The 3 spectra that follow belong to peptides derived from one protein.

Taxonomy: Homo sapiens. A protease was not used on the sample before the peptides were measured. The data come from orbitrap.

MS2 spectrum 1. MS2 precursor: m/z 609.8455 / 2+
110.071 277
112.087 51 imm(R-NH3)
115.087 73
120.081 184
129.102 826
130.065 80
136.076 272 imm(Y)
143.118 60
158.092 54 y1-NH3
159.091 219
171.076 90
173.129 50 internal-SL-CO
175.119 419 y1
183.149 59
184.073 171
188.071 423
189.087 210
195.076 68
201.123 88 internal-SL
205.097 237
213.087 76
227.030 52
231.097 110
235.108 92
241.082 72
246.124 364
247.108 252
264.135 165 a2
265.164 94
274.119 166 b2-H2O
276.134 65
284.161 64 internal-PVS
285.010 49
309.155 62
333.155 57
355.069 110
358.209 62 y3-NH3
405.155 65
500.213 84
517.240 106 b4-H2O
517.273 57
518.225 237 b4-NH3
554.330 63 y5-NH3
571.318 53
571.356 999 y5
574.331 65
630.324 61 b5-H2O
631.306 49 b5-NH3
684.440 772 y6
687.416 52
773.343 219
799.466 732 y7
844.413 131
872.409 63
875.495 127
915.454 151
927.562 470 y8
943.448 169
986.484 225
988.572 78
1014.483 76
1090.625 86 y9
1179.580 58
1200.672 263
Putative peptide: QYKDLPVSLR
Reliability: almost certain

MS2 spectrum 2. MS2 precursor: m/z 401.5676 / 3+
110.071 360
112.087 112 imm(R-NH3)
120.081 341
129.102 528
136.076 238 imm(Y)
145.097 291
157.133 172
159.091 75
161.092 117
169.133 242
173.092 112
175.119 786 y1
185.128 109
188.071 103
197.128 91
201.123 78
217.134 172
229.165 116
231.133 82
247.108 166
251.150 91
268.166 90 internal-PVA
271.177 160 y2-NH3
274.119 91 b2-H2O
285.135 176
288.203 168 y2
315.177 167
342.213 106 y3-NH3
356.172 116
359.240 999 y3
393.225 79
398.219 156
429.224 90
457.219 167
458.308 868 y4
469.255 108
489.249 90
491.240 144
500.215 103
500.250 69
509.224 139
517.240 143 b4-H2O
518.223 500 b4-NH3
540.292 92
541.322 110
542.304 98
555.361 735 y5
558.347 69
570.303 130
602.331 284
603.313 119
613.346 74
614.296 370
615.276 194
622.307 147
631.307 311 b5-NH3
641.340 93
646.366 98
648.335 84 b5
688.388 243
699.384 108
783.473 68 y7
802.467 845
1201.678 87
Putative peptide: QYKDLPVALR
Reliability: almost certain

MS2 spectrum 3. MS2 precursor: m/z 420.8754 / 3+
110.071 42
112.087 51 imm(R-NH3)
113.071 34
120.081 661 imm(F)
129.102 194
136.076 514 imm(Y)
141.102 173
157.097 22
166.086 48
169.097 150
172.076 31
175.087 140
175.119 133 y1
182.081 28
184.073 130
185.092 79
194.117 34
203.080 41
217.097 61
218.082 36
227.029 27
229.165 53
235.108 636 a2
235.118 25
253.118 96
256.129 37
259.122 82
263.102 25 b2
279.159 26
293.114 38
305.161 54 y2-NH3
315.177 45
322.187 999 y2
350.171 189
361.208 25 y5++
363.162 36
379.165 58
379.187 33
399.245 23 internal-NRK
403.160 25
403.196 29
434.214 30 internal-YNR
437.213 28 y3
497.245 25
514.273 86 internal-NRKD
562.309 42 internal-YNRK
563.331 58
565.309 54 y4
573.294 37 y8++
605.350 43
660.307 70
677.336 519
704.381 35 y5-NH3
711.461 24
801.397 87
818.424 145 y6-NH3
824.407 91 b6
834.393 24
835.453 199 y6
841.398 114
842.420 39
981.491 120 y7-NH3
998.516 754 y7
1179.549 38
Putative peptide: DFYNRKDFR
Reliability: almost certain

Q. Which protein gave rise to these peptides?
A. Angiotensin-converting enzyme (ACE, P12821).

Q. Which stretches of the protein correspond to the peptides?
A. DFYNRKDFR (365-373), QYKDLPVSLR (400-409), QYKDLPVALR (998-1007).

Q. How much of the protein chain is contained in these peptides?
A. Of the 1306 residues in the protein, the peptides cover 29, or 2%.